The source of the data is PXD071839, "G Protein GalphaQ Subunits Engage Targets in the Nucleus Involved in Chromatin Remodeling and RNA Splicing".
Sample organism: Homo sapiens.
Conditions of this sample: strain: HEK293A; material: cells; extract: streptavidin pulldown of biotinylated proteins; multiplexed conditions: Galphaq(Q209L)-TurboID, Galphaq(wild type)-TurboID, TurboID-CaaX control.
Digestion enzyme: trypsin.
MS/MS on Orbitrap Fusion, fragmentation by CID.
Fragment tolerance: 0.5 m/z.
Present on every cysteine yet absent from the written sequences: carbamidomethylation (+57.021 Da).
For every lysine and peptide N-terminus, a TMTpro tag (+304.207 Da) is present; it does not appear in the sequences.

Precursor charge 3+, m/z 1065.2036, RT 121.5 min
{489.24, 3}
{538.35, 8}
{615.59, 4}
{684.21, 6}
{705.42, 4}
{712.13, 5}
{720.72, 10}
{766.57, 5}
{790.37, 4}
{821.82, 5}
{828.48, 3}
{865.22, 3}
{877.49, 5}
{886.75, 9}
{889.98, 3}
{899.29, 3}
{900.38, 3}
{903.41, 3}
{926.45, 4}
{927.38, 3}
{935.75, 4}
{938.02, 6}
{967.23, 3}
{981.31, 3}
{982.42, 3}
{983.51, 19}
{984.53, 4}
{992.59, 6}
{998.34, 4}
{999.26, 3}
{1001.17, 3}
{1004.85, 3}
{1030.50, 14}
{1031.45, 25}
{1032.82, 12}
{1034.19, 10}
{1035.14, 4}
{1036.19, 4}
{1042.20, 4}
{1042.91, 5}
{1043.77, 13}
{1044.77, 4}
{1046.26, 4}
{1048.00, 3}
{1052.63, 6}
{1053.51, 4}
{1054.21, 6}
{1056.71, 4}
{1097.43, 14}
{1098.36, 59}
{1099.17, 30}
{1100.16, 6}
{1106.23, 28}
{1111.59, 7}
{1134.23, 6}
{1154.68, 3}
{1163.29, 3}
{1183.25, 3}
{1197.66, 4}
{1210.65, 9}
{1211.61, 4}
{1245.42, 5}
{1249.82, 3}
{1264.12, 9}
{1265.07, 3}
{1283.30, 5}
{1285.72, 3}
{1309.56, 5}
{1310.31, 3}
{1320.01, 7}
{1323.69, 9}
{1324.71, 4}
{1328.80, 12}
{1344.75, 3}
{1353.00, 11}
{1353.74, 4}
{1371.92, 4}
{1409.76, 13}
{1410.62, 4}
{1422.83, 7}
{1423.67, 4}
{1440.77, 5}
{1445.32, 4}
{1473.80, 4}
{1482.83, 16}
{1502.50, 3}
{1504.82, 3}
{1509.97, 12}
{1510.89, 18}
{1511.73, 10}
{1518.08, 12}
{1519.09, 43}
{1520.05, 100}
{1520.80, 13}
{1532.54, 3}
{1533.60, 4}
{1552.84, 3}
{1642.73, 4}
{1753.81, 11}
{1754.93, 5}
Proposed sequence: ALSEYDQVLVESDNENRMEESK (confidence 99%)
Modifications: only the fixed ones
Theoretical neutral mass: 3192.5742 Da
Precursor error: +4.6 ppm
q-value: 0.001
Peptide ends: one end was not made by the enzyme
Residues the ladder does not order: S3-E4, Y5-D6, S12-D13, N14-E15, N16-R17, M18-E19, S21-K22
Assignments: 489.24 -> b2, 538.35 -> y2, 705.42 -> b4, 720.72 -> y9++, 886.75 -> y12++, 983.51 -> b6, 984.53 -> b6 13C, 992.59 -> y14++, 1042.20 -> y15++, 1097.43 -> y16-H2O++ or y16-NH3++, 1106.23 -> y16++, 1111.59 -> b7, 1134.23 -> b17++, 1197.66 -> y7, 1210.65 -> b8, 1211.61 -> b8 13C, 1264.12 -> b19++, 1323.69 -> b9, 1324.71 -> b9 13C, 1328.80 -> b20++, 1353.00 -> y20++, 1409.76 -> y21++, 1440.77 -> y9, 1642.73 -> y11, 1753.81 -> b13, 1754.93 -> b13 13C